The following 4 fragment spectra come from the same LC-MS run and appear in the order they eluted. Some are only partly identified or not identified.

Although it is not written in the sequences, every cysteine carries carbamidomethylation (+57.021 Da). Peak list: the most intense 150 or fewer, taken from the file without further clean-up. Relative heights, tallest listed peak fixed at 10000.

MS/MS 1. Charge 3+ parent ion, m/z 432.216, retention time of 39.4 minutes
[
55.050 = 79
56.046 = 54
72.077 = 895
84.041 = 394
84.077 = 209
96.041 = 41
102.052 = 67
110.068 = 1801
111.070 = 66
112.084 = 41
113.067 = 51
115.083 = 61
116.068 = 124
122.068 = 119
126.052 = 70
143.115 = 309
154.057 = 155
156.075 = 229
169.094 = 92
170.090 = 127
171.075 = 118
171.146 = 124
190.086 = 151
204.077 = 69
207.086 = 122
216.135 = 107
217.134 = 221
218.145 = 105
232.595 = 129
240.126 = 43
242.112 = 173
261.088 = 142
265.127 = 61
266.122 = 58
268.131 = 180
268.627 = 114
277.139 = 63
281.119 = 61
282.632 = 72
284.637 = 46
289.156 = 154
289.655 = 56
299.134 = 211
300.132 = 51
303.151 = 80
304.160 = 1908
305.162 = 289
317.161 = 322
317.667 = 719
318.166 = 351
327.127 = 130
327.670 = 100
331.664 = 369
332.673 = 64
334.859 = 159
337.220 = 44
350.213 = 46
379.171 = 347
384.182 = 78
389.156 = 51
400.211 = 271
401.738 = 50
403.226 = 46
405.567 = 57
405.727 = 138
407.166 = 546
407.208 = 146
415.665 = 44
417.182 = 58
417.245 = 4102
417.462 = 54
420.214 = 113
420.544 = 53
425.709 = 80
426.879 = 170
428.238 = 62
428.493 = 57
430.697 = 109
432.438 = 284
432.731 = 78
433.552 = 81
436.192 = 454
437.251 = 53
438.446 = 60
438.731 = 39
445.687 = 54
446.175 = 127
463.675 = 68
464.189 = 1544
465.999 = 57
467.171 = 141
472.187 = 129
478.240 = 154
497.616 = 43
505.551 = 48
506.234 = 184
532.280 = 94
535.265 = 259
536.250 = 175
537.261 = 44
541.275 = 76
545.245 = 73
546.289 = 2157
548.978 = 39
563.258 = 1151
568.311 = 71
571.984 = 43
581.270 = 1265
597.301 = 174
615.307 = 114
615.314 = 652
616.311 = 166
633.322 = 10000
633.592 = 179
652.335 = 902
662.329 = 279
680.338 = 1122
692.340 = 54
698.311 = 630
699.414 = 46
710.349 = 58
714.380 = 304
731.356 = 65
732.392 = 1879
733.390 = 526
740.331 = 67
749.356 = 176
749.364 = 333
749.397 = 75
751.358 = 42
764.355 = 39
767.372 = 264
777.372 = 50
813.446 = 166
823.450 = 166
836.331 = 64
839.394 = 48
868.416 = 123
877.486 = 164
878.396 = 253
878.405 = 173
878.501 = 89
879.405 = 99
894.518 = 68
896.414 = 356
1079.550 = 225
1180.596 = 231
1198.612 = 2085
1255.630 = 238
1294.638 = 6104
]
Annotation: none made
Proposed sequence: no confident match

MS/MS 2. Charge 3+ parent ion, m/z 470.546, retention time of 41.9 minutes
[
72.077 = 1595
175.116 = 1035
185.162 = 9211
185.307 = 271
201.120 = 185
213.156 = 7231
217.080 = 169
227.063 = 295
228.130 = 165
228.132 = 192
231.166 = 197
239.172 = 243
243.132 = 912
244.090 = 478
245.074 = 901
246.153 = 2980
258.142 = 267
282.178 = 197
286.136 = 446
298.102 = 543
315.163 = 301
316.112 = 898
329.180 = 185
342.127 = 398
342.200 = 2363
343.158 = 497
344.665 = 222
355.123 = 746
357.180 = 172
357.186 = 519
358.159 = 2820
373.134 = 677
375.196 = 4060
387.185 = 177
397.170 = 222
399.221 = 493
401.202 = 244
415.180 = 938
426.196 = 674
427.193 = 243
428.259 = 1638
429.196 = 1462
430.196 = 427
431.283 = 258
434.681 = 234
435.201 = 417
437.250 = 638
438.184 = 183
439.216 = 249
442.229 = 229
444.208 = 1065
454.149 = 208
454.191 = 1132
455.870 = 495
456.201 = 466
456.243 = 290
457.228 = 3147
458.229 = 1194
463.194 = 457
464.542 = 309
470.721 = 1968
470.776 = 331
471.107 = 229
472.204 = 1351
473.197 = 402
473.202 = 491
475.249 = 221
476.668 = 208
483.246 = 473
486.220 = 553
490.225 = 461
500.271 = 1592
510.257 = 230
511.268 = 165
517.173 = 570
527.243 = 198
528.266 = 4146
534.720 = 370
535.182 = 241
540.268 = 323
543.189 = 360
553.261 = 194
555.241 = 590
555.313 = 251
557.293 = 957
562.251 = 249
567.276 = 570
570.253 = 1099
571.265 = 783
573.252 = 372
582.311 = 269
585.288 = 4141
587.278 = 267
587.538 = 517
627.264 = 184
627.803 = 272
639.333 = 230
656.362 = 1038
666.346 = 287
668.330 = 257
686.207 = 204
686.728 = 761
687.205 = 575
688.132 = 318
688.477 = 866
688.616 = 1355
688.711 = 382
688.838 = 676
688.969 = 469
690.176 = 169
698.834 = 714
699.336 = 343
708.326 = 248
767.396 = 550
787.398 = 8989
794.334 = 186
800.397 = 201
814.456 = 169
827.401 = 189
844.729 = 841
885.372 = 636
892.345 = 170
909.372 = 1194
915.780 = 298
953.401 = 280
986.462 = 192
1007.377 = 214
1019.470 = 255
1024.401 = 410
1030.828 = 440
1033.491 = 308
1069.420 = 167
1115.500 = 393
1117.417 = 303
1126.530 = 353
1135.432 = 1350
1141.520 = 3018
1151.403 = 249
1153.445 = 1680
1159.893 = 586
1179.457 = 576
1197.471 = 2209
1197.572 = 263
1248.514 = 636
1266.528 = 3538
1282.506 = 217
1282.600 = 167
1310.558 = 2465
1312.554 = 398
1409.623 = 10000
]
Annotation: none made
Proposed sequence: no reliable match

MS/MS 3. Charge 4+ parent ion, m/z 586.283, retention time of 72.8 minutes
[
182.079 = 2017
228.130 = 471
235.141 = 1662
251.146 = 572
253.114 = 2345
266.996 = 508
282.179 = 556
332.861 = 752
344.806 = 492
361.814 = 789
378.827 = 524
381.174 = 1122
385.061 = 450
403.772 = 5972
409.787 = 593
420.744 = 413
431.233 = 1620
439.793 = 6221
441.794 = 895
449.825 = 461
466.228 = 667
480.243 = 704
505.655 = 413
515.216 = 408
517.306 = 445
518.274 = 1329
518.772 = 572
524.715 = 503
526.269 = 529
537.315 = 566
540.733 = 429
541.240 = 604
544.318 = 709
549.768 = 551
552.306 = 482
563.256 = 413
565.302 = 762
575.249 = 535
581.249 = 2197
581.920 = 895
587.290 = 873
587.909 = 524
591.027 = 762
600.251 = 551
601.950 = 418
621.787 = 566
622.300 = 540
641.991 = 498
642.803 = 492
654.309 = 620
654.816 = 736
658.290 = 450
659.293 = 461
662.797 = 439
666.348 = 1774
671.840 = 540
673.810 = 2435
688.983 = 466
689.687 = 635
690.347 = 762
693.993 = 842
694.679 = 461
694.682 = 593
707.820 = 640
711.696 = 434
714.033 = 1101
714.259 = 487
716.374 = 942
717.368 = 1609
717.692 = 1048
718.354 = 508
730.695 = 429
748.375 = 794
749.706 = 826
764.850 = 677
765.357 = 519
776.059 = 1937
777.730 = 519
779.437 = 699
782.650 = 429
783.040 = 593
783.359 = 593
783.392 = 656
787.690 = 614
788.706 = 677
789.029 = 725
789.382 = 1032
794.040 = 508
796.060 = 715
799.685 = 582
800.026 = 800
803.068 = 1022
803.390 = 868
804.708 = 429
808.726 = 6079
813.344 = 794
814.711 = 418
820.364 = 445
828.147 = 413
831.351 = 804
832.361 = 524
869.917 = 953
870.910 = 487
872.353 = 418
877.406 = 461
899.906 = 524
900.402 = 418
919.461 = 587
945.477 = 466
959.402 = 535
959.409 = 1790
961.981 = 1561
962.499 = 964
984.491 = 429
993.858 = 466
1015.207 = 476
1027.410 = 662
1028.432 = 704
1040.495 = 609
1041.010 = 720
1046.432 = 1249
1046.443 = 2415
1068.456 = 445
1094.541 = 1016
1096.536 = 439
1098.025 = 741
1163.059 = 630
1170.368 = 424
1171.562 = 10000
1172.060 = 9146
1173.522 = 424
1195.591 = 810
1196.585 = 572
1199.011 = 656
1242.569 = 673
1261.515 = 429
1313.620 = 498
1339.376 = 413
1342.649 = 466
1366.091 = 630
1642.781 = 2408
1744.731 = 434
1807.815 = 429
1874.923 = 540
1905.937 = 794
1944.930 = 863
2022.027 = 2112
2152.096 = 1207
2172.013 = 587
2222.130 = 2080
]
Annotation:
431.23 → y3
544.32 → y4
764.85 → y13++
877.41 → y15++
1040.50 → y18++
820.36 → y14-NH3++
235.14 → a2
1171.56 → precursor++
765.36 → y13++ isotope
1172.06 → precursor++ isotope
Proposed sequence: VYINVPQDIMGSVTNEIQQR + a potassium ion in place of a proton (+37.956 Da) (site open)
P(correct): 0.25

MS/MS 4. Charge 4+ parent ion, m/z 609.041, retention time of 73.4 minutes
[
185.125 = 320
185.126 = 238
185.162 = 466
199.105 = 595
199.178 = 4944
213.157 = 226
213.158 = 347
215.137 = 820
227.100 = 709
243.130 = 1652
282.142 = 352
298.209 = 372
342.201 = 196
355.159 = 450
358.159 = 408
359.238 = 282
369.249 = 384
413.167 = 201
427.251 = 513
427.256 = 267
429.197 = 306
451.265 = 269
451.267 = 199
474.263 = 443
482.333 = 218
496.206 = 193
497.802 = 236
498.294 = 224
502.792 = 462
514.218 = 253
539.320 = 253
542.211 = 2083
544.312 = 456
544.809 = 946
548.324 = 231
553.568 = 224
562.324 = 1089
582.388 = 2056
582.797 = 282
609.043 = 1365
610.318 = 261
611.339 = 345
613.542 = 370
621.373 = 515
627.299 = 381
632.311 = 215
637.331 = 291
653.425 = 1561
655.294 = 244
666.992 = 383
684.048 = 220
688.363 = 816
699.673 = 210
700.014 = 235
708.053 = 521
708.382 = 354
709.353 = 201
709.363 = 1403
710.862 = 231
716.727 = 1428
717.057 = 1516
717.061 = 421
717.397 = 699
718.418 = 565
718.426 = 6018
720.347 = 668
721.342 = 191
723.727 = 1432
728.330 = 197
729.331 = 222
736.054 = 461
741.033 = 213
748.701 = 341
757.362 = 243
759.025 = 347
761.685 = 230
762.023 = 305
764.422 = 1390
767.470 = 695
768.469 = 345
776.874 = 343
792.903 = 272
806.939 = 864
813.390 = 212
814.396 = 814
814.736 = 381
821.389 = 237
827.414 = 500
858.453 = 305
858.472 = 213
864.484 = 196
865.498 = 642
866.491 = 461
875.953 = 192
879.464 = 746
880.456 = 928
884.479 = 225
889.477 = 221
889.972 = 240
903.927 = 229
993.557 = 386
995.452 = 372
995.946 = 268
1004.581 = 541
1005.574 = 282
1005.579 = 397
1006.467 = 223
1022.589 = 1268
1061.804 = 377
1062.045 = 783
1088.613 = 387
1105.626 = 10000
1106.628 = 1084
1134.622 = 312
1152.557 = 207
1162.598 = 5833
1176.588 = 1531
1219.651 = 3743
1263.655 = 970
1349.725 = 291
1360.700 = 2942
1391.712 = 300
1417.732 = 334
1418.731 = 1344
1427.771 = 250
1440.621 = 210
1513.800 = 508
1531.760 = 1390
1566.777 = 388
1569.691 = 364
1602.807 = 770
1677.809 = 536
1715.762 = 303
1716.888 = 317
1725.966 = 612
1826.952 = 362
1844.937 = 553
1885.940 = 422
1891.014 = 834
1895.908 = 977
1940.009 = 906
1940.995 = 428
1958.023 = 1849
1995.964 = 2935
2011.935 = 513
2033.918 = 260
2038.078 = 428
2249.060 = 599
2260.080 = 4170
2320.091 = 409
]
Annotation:
451.27 → y3
621.37 → y5
718.43 → y6
865.50 → y7
993.56 → y8
2249.06 → y19
2320.09 → y20
185.13 → b2
298.21 → b3
369.25 → b4
482.33 → b5
884.48 → b9
1176.59 → b11
1440.62 → b13
1715.76 → b15
Proposed sequence: IALALEGSEYEPEQFPGLIYR, carrying a calcium ion in place of two protons (+37.947 Da) at an undetermined site
P(correct): 0.40

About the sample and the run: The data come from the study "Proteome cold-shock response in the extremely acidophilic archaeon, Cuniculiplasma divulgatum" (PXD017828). Sampled organism(s): Cuniculiplasma divulgatum. The study asks how the acidophilic archaeon Cuniculiplasma divulgatum responds to a short cold shock. Triplicate exponential cultures grown at 37 °C were split; one half was placed at 0 °C for 3 h while the other half stayed at 37 °C, and intracellular proteomes were compared by label-free quantification. Experimental condition: strain: S5 (JCM 30642T); material: cells; medium: modified DSMZ medium 88. Proteins were proteolysed with trypsin.